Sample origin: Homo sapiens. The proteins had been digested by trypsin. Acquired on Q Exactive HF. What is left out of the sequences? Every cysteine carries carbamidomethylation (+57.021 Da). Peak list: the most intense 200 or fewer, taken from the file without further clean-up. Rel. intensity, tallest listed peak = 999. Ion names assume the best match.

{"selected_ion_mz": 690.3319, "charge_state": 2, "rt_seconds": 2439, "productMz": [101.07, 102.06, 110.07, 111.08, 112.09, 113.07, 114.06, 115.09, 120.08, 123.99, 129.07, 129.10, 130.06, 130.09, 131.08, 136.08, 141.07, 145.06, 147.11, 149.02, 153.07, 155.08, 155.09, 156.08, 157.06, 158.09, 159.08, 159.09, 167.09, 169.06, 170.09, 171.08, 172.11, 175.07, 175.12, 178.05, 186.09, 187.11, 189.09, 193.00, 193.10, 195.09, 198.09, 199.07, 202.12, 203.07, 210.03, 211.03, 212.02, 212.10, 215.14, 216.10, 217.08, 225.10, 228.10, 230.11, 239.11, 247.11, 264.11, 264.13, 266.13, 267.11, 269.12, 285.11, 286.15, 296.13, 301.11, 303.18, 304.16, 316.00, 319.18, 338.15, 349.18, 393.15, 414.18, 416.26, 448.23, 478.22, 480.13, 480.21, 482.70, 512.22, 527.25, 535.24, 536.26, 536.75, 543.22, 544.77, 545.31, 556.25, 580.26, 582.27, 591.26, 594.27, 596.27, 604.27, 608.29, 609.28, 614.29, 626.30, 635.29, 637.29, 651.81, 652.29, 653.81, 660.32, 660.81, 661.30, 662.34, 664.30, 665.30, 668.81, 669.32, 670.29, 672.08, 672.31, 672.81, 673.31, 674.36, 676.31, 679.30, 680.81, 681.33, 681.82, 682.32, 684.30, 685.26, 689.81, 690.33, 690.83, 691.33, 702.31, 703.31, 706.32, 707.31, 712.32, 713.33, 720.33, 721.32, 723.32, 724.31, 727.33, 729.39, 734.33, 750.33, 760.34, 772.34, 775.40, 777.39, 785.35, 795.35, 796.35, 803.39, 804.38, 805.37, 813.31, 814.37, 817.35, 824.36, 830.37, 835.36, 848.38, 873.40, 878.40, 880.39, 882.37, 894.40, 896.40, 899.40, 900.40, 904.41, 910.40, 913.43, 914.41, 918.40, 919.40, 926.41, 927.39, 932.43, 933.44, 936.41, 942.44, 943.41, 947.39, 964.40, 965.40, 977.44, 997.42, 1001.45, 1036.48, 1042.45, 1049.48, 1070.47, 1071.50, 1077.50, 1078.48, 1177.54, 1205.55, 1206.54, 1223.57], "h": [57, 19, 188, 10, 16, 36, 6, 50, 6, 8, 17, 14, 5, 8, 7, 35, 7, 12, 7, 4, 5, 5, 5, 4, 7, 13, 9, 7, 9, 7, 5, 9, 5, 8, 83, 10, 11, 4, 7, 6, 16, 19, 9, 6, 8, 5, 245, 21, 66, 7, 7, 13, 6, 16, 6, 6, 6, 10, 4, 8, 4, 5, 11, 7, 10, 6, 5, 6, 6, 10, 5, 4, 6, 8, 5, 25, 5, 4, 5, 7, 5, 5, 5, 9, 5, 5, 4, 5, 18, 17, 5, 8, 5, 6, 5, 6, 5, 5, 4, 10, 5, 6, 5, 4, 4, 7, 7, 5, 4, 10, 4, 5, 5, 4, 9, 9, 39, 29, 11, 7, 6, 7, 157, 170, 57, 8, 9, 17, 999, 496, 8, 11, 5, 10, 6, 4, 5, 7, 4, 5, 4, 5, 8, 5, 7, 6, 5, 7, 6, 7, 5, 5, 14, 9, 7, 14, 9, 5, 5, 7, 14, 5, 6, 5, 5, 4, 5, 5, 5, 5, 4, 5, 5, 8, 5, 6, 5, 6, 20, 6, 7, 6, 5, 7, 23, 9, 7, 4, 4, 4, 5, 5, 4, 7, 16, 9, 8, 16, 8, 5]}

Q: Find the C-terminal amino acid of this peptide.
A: R, that is, arginine.

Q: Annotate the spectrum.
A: 101.07 a1; 102.06 immonium E; 112.09 immonium R-NH3; 136.08 immonium Y; 158.09 y1-NH3; 175.12 y1; 264.13 a2; 286.15 y2-NH3; 303.18 y2; 416.26 y3; 448.23 b3; 482.70 b7²⁺; 536.26 y8-NH3²⁺; 544.77 y8²⁺; 545.31 y4; 594.27 b9-H2O²⁺; 626.30 y9²⁺; 674.36 y5; 681.33 parent-H2O²⁺; 681.82 parent-NH3²⁺; 682.32 parent-NH3²⁺ 13C; 690.33 parent²⁺; 690.83 parent²⁺ 13C; 691.33 parent²⁺ 13C2; 706.32 b5; 803.39 y6; 817.35 b6-H2O; 835.36 b6; 914.41 y7-H2O; 932.43 y7; 933.44 y7 13C; 936.41 a7; 964.40 b7; 965.40 b7 13C; 1049.48 a8; 1071.50 y8-NH3; 1077.50 b8; 1205.55 b9

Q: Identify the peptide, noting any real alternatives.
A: QYREEEELQR (almost certain, 99%)